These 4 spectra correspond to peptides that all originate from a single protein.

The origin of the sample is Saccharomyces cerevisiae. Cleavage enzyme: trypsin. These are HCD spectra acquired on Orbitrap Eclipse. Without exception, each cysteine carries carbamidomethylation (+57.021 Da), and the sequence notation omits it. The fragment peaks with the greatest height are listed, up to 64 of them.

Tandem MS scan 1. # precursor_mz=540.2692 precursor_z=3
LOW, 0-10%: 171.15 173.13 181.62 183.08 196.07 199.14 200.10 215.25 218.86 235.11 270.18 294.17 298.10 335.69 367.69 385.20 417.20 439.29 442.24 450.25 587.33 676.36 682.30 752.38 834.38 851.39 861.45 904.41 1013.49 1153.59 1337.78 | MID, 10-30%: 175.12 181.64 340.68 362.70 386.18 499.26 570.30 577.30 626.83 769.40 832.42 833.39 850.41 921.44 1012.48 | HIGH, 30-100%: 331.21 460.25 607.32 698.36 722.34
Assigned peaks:
* 722.34 = y6
* 331.21 = y3
* 607.32 = y5
* 460.25 = y4
* 698.36 = b6
* 570.30 = b5
* 850.41 = y7
* 769.40 = b7
* 386.18 = b3
* 1012.48 = b9
* 175.12 = y1
* 340.68 = b6-18^2+
* 499.26 = b4
* 921.44 = y8
* 200.10 = int AQ
* 450.25 = int HLAQ
* 904.41 = y8-17
* 442.24 = y4-18
* 385.20 = b7^2+
Best match: TFHLAQAQDFEGVR
Estimated confidence: 0.99
Not ruled out: none

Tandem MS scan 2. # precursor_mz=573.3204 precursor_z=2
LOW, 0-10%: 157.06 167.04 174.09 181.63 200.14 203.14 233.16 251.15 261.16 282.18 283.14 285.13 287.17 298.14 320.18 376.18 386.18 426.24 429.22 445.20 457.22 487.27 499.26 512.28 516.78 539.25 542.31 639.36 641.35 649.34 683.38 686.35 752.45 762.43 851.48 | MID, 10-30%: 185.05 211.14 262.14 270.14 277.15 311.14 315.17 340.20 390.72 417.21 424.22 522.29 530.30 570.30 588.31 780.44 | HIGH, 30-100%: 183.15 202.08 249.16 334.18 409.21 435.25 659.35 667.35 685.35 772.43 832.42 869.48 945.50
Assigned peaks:
* 435.25 = y8^2+
* 249.16 = a2
* 869.48 = y8
* 659.35 = y6
* 667.35 = int PLATFH
* 772.43 = y7
* 570.30 = y5-18
* 340.20 = y3
* 277.15 = b2
* 588.31 = y5
* 530.30 = int PLATF
* 457.22 = int ATFH
* 282.18 = int PLA
* 487.27 = y4
* 203.14 = y2
* 386.18 = int TFH
* 499.26 = int TFHL
* 426.24 = y8-18^2+
* 516.78 = y9^2+
* 851.48 = y8-18
Best match: LYPLATFHLA
Estimated confidence: 0.99
Not ruled out: none

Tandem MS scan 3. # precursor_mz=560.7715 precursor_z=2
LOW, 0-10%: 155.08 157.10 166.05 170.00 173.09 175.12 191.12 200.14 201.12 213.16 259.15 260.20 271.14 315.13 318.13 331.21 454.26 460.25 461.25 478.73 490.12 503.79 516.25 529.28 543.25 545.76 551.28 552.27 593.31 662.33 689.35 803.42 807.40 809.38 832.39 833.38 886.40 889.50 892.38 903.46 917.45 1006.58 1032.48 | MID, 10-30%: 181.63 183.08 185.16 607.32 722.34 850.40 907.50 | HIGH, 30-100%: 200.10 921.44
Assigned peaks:
* 921.44 = y8
* 200.10 = b2
* 722.34 = y6
* 850.40 = y7
* 183.08 = b2-17
* 607.32 = y5
* 331.21 = y3
* 271.14 = b3
* 1032.48 = y9-17
* 460.25 = y4
* 516.25 = y9-18^2+
* 833.38 = y7-17
* 832.39 = y7-18
* 175.12 = y1
* 157.10 = int GV
Best match: AQAQDFEGVR
Estimated confidence: 0.99
Not ruled out: none

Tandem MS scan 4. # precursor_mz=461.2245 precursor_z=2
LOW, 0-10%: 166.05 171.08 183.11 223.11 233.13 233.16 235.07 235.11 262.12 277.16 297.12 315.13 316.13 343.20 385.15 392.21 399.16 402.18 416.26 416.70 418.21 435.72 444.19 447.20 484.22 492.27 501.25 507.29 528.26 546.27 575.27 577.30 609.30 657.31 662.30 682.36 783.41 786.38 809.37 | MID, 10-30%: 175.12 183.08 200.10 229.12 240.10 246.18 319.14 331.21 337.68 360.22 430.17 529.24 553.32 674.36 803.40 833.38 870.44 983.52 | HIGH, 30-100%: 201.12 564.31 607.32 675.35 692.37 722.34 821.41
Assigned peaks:
* 722.34 = y6
* 607.32 = y5
* 833.38 = y7-17
* 331.21 = y3
* 183.08 = b2-17
* 200.10 = b2
* 175.12 = y1
* 416.70 = y7-18^2+
* 315.13 = b3
* 297.12 = b3-18
Best match: AQDFEGVR
Estimated confidence: 0.95
Not ruled out: none

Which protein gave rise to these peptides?
V-type proton ATPase subunit d (VMA6, P32366).

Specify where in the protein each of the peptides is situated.
LYPLATFHLA (248-257), TFHLAQAQDFEGVR (253-266), AQAQDFEGVR (257-266), AQDFEGVR (259-266).

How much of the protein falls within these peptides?
Sequence coverage is 6% (19 of 345 residues).